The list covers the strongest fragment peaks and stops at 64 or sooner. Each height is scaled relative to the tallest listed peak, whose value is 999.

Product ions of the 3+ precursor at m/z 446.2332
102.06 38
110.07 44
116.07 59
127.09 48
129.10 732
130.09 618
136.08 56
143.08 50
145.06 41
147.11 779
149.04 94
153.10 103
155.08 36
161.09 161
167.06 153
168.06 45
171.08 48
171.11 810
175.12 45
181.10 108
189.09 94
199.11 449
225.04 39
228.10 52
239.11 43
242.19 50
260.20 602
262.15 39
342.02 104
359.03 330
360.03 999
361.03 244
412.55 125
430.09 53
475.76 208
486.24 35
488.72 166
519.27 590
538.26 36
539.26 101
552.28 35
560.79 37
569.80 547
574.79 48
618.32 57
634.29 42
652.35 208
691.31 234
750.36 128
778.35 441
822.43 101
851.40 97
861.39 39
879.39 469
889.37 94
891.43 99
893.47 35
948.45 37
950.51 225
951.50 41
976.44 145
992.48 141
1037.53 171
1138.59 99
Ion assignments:
a2	171.11
y1	147.11
y1-H2O	129.10
y1-NH3	130.09
y2	260.20
y9++	519.27
y10++	569.80
b2	199.11
y8	950.51
y8++	475.76
y9	1037.53
int. TS-CO	161.09
y11+++	412.55
b2-H2O	181.10
y10	1138.59
int. TS	189.09
y11++	618.32
immonium Y	136.08
y2-H2O	242.19
int. TS-H2O	171.08
int. SG	145.06
immonium E	102.06
b9	948.45
y10-H2O++	560.79
Interpretation: TPTSGANRYEIK, 0.99
Elemental formula: C57H93N17O20
Calculated mass: 1335.6783 Da

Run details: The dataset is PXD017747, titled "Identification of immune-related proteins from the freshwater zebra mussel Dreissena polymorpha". Sample species: Dreissena polymorpha. Protease used: trypsin. Note that the instrument was Q Exactive HF.